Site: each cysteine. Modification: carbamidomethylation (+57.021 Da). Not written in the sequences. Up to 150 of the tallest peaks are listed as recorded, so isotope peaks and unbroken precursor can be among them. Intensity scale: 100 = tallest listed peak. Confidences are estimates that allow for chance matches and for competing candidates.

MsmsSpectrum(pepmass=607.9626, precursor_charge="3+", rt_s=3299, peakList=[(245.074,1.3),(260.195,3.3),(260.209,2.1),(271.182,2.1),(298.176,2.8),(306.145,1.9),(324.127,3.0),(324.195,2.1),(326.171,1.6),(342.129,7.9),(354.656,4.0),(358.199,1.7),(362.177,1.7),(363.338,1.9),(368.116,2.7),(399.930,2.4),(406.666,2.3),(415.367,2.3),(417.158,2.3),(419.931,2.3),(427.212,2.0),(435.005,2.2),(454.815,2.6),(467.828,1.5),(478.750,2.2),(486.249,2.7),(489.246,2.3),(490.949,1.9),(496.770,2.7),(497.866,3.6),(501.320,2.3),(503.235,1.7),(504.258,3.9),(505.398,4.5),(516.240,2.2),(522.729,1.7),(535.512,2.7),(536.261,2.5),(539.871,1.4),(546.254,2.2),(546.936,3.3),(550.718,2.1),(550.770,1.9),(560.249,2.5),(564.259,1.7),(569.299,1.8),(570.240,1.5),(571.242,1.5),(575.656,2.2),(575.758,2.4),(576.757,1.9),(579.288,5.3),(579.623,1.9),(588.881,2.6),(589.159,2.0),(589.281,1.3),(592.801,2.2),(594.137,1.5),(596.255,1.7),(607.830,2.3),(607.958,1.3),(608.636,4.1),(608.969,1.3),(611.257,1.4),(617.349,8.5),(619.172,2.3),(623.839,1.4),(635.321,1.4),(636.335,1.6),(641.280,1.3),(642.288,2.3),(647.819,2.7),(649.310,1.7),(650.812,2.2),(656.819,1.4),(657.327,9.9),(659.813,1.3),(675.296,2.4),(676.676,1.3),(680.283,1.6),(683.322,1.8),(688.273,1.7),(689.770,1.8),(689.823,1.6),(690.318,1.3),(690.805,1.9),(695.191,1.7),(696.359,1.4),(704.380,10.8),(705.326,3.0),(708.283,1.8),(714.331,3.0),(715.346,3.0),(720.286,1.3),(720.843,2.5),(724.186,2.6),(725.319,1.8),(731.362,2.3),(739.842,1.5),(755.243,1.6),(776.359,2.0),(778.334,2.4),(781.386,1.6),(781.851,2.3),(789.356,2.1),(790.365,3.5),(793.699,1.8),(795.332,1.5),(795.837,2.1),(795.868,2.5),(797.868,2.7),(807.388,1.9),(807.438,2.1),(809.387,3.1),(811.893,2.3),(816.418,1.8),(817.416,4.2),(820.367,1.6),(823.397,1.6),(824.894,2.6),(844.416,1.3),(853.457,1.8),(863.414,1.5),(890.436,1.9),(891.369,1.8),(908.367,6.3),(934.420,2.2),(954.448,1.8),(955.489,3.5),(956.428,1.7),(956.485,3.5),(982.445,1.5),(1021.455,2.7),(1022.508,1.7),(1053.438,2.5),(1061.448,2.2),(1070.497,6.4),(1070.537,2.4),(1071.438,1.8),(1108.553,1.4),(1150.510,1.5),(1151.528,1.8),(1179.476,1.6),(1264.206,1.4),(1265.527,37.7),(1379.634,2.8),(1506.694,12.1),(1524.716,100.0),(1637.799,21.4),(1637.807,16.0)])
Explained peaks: 245.074 (int. DE), 260.195 (y2), 298.176 (b3), 326.171 (int. LPD), 342.129 (int. PDE), 358.199 (y3-NH3), 486.249 (y4-H2O), 504.258 (y4), 570.240 (int. PDEID), 617.349 (y5), 647.819 (y11-H2O²⁺), 650.812 (b12-H2O²⁺), 656.819 (y11²⁺), 659.813 (b12²⁺), 704.380 (y6), 705.326 (y12-H2O²⁺), 714.331 (y12²⁺), 781.851 (b14²⁺), 955.489 (y8), 956.485 (y8 M+1), 1070.497 (y9), 1506.694 (y13-H2O), 1524.716 (y13), 1637.799 (y14)
Possible identities:
* SPLPDEIDHNSIEDIK, probability 0.99
Theoretical neutral mass: 1820.8792 Da
Observed mass: 1820.866 Da

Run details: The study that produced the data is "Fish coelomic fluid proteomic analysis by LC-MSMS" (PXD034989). The sample was digested using trypsin. The instrument was timsTOF Pro.